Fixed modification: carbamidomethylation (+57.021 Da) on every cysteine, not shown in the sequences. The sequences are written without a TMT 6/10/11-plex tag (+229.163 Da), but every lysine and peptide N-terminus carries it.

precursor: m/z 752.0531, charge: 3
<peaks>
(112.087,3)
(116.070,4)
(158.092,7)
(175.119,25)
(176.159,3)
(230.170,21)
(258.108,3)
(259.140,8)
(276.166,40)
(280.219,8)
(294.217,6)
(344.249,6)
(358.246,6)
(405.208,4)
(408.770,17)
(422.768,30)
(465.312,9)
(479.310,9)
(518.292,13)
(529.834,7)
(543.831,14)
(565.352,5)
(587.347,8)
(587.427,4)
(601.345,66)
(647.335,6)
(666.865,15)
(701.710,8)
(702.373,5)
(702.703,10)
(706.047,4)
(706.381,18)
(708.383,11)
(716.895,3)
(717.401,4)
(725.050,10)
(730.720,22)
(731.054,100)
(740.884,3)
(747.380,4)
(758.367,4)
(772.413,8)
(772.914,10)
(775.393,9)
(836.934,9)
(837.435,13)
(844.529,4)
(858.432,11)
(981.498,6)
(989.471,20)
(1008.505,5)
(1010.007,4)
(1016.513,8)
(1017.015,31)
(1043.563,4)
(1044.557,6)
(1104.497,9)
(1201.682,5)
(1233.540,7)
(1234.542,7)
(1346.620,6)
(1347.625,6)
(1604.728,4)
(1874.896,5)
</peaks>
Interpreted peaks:
m/z 112.087: immonium R-NH3
m/z 158.092: y1-NH3
m/z 175.119: y1
m/z 230.170: whole tag
m/z 259.140: y2-NH3
m/z 276.166: y2
m/z 294.217: b1²⁺
m/z 358.246: b2²⁺
m/z 405.208: y3
m/z 422.768: b3²⁺
m/z 479.310: b4²⁺
m/z 518.292: y4
m/z 543.831: b5²⁺
m/z 587.427: b1
m/z 601.345: b6²⁺
m/z 647.335: y5
m/z 666.865: b7²⁺
m/z 730.720: p-CH4SO³⁺
m/z 758.367: y6-NH3
m/z 775.393: y6
m/z 844.529: b3
m/z 858.432: y7-CH4SO
m/z 989.471: y8-CH4SO
m/z 1104.497: y9-CH4SO
m/z 1201.682: b6
m/z 1233.540: y10-CH4SO
m/z 1234.542: y10-CH4SO M+1
m/z 1346.620: y11-CH4SO
m/z 1347.625: y11-CH4SO M+1
Peptide candidates:
1) KQELEDMM(ox)QELETR, probability 0.90
2) KQELEDM(ox)MQELETR, probability 0.05
The doubt is over which residue is modified.
Modified residues: oxidation on M8 | Elemental formula: C88[13C]8H162N22[15N]2O33S2 | Monoisotopic mass: 2253.1387 Da | Bonds covered: 13 of 13 | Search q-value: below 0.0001 | Observed mass: 2253.137 Da

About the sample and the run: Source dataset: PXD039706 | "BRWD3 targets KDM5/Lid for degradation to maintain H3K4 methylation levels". This one is from Drosophila melanogaster. The study asks how the Cul4-DDB1 substrate receptor BRWD3 controls H3K4 methylation in Drosophila. Anti-HA immunoprecipitates from embryos expressing BRWD3-HA and from Oregon-R control embryos (three biological replicates each) were TMT-labelled, pooled and analysed together to find BRWD3 interactors. Experimental condition: material: embryos; time: 18-24 h after egg laying; extract: anti-HA immunoprecipitation; mixed conditions: BRWD3-HA IP and Oregon-R control IP, 3 replicates each. The peptides come from proteins digested with trypsin. Instrument: Orbitrap Fusion, HCD.